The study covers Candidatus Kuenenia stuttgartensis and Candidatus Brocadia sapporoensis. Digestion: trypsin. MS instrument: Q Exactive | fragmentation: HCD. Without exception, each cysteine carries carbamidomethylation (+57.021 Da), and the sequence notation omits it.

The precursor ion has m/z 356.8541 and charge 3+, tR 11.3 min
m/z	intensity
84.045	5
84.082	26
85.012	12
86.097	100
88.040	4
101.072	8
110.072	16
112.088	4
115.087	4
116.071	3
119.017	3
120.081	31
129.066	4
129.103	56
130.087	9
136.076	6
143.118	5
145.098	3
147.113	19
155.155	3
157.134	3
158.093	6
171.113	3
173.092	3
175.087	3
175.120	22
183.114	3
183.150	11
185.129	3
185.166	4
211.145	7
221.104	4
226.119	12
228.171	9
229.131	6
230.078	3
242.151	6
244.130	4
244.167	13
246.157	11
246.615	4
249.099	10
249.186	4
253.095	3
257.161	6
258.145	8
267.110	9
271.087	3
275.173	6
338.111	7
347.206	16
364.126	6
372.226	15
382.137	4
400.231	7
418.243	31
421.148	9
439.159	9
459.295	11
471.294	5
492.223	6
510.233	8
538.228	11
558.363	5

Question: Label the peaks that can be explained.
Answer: 175.120 = y1 +R; 246.157 = y2 +A; 347.206 = y3 +T; 418.243 = y4 +A; 267.110 = b2 +EH; 382.137 = b3 +D; 439.159 = b4 +G; 538.228 = b5 +V; 158.093 = y1-NH3; 229.131 = y2-NH3; 400.231 = y4-H2O; 257.161 = y5-H2O++; 249.099 = b2-H2O; 364.126 = b3-H2O; 421.148 = b4-H2O; 510.233 = a5; 145.098 = int AT-CO; 157.134 = int IA-CO; 173.092 = int AT; 185.129 = int IA; 226.119 = int ATA-H2O; 244.130 = int ATA; 253.095 = int HD; 84.045 = Imm-E-H2O; 86.097 = Imm-L/I; 88.040 = Imm-D; 110.072 = Imm-H; 112.088 = Imm-R-NH3

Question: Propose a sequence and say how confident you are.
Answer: EHDGVIATAR
Probability: 99%

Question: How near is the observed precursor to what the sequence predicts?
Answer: Referenced to the computed m/z of 356.8526, the error is +4.2 ppm.